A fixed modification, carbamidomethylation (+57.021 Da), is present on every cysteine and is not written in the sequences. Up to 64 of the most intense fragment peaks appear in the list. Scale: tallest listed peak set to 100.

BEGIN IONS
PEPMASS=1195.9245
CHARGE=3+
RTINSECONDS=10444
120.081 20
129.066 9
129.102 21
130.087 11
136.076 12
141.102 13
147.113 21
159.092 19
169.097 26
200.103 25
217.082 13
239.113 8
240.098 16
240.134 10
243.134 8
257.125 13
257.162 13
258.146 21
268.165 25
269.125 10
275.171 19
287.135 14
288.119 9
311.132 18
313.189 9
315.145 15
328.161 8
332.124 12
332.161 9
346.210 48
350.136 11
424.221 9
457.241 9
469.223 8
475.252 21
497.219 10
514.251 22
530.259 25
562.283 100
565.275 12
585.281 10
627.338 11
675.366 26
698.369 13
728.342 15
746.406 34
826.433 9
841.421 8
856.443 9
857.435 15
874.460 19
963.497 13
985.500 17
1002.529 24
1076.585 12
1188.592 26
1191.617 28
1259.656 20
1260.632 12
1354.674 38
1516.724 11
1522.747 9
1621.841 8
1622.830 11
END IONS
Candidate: GASAQVLAQHLDYPAVFDSVEQAWQQAISEAQK
Match probability: 98%
Formula: C159H241N43O52
Precursor mass error: -0.5 ppm
Matched intensity: 83%
Bond coverage: 22 of 32
Protein match: Dihydrofolate synthase/folylpolyglutamate synthase (folC, B4EZF4)
Location: 372-404
Taxon: Proteus mirabilis
Fragment ions: y1 +K 147.11; y2 +Q 275.17; y3 +A 346.21; y4 +E 475.25; y5 +S 562.28; y6 +I 675.37; y7 +A 746.41; y8 +Q 874.46; y9 +Q 1002.53; y10 +W 1188.59; y11 +A 1259.66; y13 +EQ 1516.72; b2 +GA 129.07; b4 +SA 287.14; b7 +QVL 627.34; b9 +AQ 826.43; b10 +H 963.50; b11 +L 1076.59; b12 +D 1191.62; b13 +Y 1354.67; b15 +PA 1522.75; b16 +V 1621.84; y1-18 129.10; y1-17 130.09; y2-18 257.16; y2-17 258.15; y4-18 457.24; y8-18 856.44; y8-17 857.44; y9-17 985.50; b4-18 269.13; int PA-28 141.10; int PA 169.10; int AQ 200.10; int SE 217.08; int QQ 257.13; int PAV 268.17; int SEA 288.12; int LAQ 313.19; int WQ 315.15; int QQA 328.16; int FDS-18 332.12; int YPA 332.16; int FDS 350.14; int PAVFD 530.26; imm(F) 120.08; imm(Y) 136.08; imm(W) 159.09

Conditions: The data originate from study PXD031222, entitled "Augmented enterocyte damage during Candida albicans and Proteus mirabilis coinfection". The study's record names Candida albicans and Proteus mirabilis HI4320. Sample conditions: strain: HI4320; medium: KBM cell culture medium; treatment: none (unconditioned medium); time: 5 h. The protease used was trypsin. Instrument: Q Exactive HF.